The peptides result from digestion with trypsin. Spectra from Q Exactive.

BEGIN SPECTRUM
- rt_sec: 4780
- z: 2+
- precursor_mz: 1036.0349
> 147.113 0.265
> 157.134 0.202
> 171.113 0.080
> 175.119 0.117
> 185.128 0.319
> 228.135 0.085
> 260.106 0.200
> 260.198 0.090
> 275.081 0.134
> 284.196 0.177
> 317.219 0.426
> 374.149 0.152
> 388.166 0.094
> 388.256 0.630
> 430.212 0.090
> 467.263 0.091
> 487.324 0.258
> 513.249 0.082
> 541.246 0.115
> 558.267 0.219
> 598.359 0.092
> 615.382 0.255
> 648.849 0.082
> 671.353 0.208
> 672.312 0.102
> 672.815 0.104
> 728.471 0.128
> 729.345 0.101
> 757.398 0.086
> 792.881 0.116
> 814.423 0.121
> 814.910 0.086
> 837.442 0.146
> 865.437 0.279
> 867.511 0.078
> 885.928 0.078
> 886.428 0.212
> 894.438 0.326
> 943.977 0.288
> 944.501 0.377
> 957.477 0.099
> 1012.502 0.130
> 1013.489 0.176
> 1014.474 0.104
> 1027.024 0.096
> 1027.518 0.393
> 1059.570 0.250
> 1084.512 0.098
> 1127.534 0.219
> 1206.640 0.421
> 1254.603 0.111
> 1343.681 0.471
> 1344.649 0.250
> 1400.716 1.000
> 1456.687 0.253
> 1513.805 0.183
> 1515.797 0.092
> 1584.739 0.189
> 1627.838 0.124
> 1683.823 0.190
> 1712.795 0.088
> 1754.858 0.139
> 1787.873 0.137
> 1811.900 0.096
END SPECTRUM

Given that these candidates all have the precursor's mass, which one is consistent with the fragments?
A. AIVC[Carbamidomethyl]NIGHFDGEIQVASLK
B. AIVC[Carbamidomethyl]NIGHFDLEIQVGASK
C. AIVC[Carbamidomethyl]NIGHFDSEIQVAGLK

Answer: C

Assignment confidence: very strong
Fragment matches: 147.113 y1, 260.198 y2, 317.219 y3, 388.256 y4, 487.324 y5, 615.382 y6, 728.471 y7, 1059.570 y10, 1206.640 y11, 1343.681 y12, 1400.716 y13, 1513.805 y14, 757.398 y14^2+, 1627.838 y15, 814.423 y15^2+, 1787.873 y16, 894.438 y16^2+, 943.977 y17^2+, 185.128 b2, 284.196 b3, 558.267 b5, 671.353 b6, 865.437 b8, 1012.502 b9, 1127.534 b10, 672.312 b12^2+, 1456.687 b13, 1584.739 b14, 792.881 b14^2+, 1683.823 b15, 1754.858 b16, 1811.900 b17, 598.359 y6-NH3, 885.928 y16-NH3^2+, 541.246 b5-NH3, 157.134 a2, 837.442 a8, 1027.024 prec-H2O^2+, 1027.518 prec-NH3^2+, 171.113 int IG, 228.135 int NI, 260.106 int VC[Carbamidomethyl], 275.081 int C[Carbamidomethyl]N, 374.149 int VC[Carbamidomethyl]N, 388.166 int C[Carbamidomethyl]NI, 672.815 b12^2+ isotope